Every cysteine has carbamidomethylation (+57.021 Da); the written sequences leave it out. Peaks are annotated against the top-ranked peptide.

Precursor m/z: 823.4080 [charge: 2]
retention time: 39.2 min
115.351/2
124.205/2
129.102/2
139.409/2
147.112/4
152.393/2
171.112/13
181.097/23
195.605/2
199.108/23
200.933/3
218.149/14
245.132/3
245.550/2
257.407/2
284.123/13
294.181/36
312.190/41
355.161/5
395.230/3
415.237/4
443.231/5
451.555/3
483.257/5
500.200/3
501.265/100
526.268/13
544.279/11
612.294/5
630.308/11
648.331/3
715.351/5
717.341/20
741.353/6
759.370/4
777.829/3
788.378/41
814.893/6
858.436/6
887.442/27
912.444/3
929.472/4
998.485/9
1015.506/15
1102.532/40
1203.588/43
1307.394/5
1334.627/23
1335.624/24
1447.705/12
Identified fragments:
147.112,y1 +K
218.149,y2 +A
501.265,y5 +PGE
630.308,y6 +E
717.341,y7 +S
788.378,y8 +A
887.442,y9 +V
1015.506,y10 +Q
1102.532,y11 +S
1203.588,y12 +T
1334.627,y13 +M
1447.705,y14 +L
199.108,b2 +PT
312.190,b3 +L
443.231,b4 +M
544.279,b5 +T
759.370,b7 +SQ
858.436,b8 +V
929.472,b9 +A
129.102,y1-H2O
483.257,y5-H2O
612.294,y6-H2O
715.351,y14-H2O²⁺
181.097,b2-H2O
294.181,b3-H2O
526.268,b5-H2O
741.353,b7-H2O
912.444,b9-NH3
998.485,b10-H2O
171.112,a2
415.237,a4
814.893,precursor-NH3²⁺
245.132,LM internal
284.123,EPG internal
355.161,PGEA internal
1335.624,y13+i
Call: PTLMTSQVASEPGEAK
Posterior probability: 0.99
Mass error: -0.9 ppm | Intensity explained: 94% | Backbone bonds with an ion: 12 of 15 | Species: Homo sapiens

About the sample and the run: Source organism: Homo sapiens. Acquired with HCD fragmentation.